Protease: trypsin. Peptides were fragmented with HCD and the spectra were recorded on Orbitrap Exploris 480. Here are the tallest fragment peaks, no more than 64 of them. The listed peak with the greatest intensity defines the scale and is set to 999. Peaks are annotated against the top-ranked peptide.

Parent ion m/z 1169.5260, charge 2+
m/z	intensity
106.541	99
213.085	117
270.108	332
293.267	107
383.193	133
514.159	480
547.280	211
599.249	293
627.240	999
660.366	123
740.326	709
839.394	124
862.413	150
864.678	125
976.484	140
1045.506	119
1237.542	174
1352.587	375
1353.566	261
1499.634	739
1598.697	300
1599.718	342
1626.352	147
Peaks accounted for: 547.280 y5 | 660.366 y6 | 862.413 y8 | 1237.542 y11 | 1352.587 y12 | 1499.634 y13 | 1598.697 y14 | 514.159 b5 | 627.240 b6 | 740.326 b7 | 839.394 b8 | 599.249 a6 | 213.085 int PD | 270.108 int PDG | 383.193 int PDGL
Rank 1: C[Pyro-carbamidomethyl]TPDGLLVFDC[Carbamidomethyl]TNSDLGSVER [medium]